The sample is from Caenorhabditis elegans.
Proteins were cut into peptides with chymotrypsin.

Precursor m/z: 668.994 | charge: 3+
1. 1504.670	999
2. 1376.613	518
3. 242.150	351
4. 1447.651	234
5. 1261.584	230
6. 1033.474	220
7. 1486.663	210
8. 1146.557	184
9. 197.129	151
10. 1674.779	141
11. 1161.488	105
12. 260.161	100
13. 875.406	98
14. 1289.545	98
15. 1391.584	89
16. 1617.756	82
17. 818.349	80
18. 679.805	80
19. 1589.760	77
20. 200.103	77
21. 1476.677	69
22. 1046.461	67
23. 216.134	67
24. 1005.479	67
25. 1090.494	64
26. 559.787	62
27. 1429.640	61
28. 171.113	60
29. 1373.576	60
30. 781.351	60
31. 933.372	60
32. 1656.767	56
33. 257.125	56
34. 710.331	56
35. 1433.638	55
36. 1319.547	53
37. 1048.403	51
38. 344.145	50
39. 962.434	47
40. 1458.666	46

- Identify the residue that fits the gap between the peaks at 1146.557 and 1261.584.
  The spacing comes out at 115.027. That corresponds to aspartate (D), residue mass 115.027.

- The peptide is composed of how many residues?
  Its length is 19 residues.

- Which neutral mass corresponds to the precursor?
  M = (m/z − 1.00728) × 3 = 2003.960 Da.

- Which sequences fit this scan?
  SKIDRC[+57.0215]DSALDDAGLGAQL
P(correct): 0.99

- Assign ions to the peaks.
  171.113 GL internal, 200.103 AQ internal, 216.134 b2, 242.150 y2-H2O, 257.125 GAQ internal, 260.161 y2, 344.145 LDD internal, 679.805 b12-H2O^2+, 875.406 b7, 962.434 b8, 1005.479 a9, 1033.474 b9, 1146.557 b10, 1261.584 b11, 1376.613 b12, 1429.640 b13-H2O, 1447.651 b13, 1476.677 a14, 1486.663 b14-H2O, 1504.670 b14, 1589.760 a15, 1617.756 b15, 1656.767 b16-H2O, 1674.779 b16

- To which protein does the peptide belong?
  CSD domain-containing protein (cey-3, P91398), residues 242 to 260.

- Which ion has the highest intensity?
  The identity of the m/z 1504.670 peak is b14: the first 14 residues (SKIDRCDSALDDAG), charge 1+.

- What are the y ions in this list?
  y2.